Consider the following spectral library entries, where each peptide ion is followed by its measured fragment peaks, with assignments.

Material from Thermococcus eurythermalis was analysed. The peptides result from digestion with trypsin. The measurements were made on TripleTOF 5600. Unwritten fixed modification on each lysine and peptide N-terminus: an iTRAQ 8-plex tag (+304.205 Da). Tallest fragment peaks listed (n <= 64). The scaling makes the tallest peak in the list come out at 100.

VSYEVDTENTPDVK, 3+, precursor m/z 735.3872
  136.076 = 24 immonium Y
  141.097 = 14
  143.102 = 16
  145.103 = 24
  147.107 = 18
  158.091 = 13
  160.087 = 22
  161.110 = 11
  162.099 = 11
  163.097 = 32
  163.111 = 14
  175.120 = 13
  185.090 = 11
  188.108 = 13
  189.088 = 18
  201.178 = 31
  203.181 = 16
  213.078 = 11
  213.088 = 19
  217.082 = 13
  219.191 = 43
  221.189 = 14
  223.103 = 13
  233.127 = 14
  255.084 = 22
  298.145 = 11
  300.122 = 11
  304.219 = 11
  305.212 = 29
  313.187 = 18
  317.194 = 13
  376.237 = 11
  376.286 = 21 a1
  404.276 = 68 b1
  451.311 = 76 y1
  461.303 = 32
  473.295 = 37 b2-H2O
  491.306 = 39 b2
  491.329 = 19
  544.280 = 12
  549.291 = 26
  550.381 = 37 y2
  576.383 = 16
  586.391 = 21
  604.389 = 32
  620.321 = 20
  636.378 = 13
  654.377 = 28 b3
  665.404 = 24 y3
  717.388 = 13
  762.453 = 52
  762.470 = 13 y4
  762.479 = 34
  762.508 = 13
  783.412 = 100 b4
  783.463 = 21
  832.463 = 12
  882.478 = 14 b5
  978.538 = 16
  980.444 = 14
  980.493 = 16
  997.476 = 21
  997.547 = 14
  998.526 = 16
Match probability: 0.99

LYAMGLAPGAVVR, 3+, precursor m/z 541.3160
  104.051 = 12 immonium M
  110.068 = 14
  136.075 = 25 immonium Y
  141.096 = 14
  143.113 = 13
  145.108 = 14
  147.104 = 13
  155.081 = 11 internal PG
  157.093 = 7
  159.095 = 11
  160.085 = 11
  166.100 = 9
  171.110 = 15
  175.118 = 30 y1
  201.182 = 21
  203.182 = 7
  219.190 = 14
  221.189 = 9
  226.116 = 30
  228.131 = 8
  257.157 = 14 y2-NH3
  259.092 = 42
  297.190 = 15
  299.689 = 10 y6^2
  300.186 = 8
  305.214 = 18 whole tag
  322.187 = 12
  325.187 = 32 internal PGAV
  362.231 = 16
  390.295 = 12 a1
  404.287 = 8
  418.289 = 79 b1
  418.315 = 9
  424.243 = 8
  433.263 = 11
  444.301 = 9 y4
  451.321 = 12
  501.293 = 19
  501.315 = 42 y5
  517.359 = 7
  546.357 = 8
  548.355 = 9
  548.381 = 8
  553.363 = 21 a2
  580.351 = 8
  581.351 = 75 b2
  581.387 = 13
  598.348 = 64
  598.373 = 100 y6
  599.386 = 8
  624.396 = 8 a3
  651.389 = 7
  652.392 = 64 b3
  669.405 = 24 y7
  691.375 = 12
  691.407 = 13
  757.493 = 7
  783.442 = 13 b4
  828.455 = 9
  839.509 = 18 y9
  840.427 = 14
  840.452 = 41 b5
  840.481 = 21
  953.539 = 12 b6
Match probability: 0.99